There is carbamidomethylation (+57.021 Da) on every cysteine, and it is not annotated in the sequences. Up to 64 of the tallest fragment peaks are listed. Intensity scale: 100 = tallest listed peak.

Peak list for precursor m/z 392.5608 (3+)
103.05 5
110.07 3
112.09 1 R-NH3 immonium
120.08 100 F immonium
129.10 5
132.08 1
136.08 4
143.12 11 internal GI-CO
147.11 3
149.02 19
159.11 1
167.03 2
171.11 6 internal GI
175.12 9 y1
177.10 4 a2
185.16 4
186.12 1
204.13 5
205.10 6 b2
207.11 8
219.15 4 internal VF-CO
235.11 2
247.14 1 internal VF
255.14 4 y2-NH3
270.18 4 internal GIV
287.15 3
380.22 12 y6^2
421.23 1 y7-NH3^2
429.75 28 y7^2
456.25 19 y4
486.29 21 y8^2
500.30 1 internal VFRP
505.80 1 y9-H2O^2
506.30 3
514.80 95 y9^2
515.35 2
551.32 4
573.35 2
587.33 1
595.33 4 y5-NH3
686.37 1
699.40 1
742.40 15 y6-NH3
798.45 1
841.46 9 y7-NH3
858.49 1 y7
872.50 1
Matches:
1. FGIVFRPSPR (0.99)
Precursor error: -0.5 ppm; Explained intensity: 81%; Cleavages seen: 6 of 9; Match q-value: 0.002

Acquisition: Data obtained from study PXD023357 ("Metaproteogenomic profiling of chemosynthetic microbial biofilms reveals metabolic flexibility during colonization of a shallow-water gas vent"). Experimental condition: organism: microbial mat metagenome (Epsilon- and Gammaproteobacteria); material: filamentous microbial biofilm; setting: shallow-water marine gas vent, about 3 m depth; extract: total protein, Laemmli buffer and urea, in-gel trypsin digest; method: label-free nanoLC-MS/MS, C18, Q Exactive HF, data-dependent acquisition. Digestion: trypsin.